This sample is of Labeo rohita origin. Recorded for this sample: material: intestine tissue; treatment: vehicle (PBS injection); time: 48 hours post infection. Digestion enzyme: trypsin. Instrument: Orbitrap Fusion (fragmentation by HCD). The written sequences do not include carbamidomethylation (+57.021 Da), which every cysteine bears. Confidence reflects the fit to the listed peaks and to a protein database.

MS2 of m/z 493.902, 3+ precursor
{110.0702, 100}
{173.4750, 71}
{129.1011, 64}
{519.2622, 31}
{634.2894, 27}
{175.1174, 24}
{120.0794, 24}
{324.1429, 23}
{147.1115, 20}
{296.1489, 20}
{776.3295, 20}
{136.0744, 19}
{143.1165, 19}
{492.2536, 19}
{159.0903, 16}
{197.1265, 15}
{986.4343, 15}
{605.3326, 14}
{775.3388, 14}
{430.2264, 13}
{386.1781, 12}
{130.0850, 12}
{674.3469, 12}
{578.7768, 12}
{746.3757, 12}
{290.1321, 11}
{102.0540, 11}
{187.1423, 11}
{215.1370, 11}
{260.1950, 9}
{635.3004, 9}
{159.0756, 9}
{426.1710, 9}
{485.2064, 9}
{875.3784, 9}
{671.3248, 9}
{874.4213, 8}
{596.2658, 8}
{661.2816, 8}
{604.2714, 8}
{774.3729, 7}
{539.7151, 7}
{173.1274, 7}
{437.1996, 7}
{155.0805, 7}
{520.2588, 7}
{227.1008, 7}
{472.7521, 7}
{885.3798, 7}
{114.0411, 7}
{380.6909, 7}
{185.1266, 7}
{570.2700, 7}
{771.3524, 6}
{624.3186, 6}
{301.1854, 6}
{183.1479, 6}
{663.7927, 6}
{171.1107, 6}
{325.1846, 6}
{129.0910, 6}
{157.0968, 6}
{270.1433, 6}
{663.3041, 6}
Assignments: immonium H 110.07, immonium W 159.09, y1 175.12, a2 296.15, b2 324.14, y6(2+) 386.18, y8-NH3(2+) 485.21, y4 519.26, y10(2+) 578.78, y5 634.29, y11-NH3(2+) 663.30, y6 771.35, y7 885.38, y8 986.43
Putative peptide: HWAVTNHDGTWR
Confidence: 0.99
Monoisotopic mass: 1478.6803 Da
Intensity explained: 33%
Bonds covered: 7 of 11
From protein: Calpain-2 catalytic subunit-like protein (ROHU_023425, A0A498N161)
Residues: 319-330
Observed mass: 1478.684 Da
Order taken from the database: H1-W2, A3-V4, G9-W11